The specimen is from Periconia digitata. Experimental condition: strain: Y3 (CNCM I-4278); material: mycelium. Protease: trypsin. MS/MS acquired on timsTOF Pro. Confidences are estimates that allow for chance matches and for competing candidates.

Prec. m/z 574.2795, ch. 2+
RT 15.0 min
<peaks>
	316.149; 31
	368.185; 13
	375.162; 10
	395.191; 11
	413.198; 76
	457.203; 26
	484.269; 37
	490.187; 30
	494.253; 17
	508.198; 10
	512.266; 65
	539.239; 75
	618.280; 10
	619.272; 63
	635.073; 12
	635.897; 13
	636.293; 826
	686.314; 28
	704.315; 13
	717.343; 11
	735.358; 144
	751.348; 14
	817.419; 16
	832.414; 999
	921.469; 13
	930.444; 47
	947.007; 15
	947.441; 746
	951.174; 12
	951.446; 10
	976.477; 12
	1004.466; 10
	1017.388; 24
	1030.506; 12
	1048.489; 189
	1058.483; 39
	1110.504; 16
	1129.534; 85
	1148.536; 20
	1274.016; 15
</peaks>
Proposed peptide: VTDPVPYNDK
Posterior probability: 99%
PTMs: none; Calculated mass: 1146.5557 Da; Mass error: -9.8 ppm; Explained intensity: 88%; Cleavages seen: 6 of 9; Source protein: Isocitrate dehydrogenase [NAD] subunit 2, mitochondrial (PDIGIT_LOCUS154, A0A9W4XFY5); Position in protein: 260-269; Neutral mass: 1146.544 Da; Termini: one end was not made by the enzyme; Stretches of unproven order: Y7-K10
Marked peaks: 316.149 = b3, 368.185 = y6^2, 375.162 = internal-PYN, 395.191 = b4-H2O, 413.198 = b4, 484.269 = a5, 490.187 = internal-PYND, 494.253 = b5-H2O, 512.266 = b5, 539.239 = y4, 618.280 = y5-H2O, 619.272 = y5-NH3, 636.293 = y5, 717.343 = y6-H2O, 735.358 = y6, 832.414 = y7, 947.441 = y8, 1048.489 = y9